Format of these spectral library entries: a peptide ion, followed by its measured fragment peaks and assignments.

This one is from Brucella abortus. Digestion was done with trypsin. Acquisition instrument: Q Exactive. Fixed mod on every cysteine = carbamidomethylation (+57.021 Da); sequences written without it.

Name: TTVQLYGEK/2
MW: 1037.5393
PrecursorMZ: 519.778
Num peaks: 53
120.081 59
129.103 440 y1-H2O
130.087 680 y1-NH3
136.076 999 immonium Y
141.066 49
147.113 157 y1
149.046 115
157.098 220
159.077 37
167.055 34
173.129 207 TV-CO internal
175.108 474 a2
185.092 418 b2-H2O
200.140 48 VQ-CO internal
201.124 51 TV internal
203.099 346
204.135 135
212.163 153
228.134 256 VQ internal
239.096 32
242.152 30 QL internal
249.161 279 LY-CO internal
276.155 45 y2
277.155 45 LY internal
281.051 55
283.138 30
284.161 152 b3-H2O
299.062 483
300.061 123
315.167 121 y3-H2O
333.177 394 y3
341.219 103 VQL internal
344.976 117
350.134 48 YGE internal
359.031 55
388.186 35
415.034 32
480.244 44
488.756 42
496.241 538 y4
517.226 57
573.260 35
609.326 457 y5
700.898 31
719.373 169 y6-H2O
720.361 395 y6-NH3
737.388 456 y6
762.376 156
764.377 35
785.375 59
836.453 672 y7
877.396 55
937.489 131
Probability correct: 99%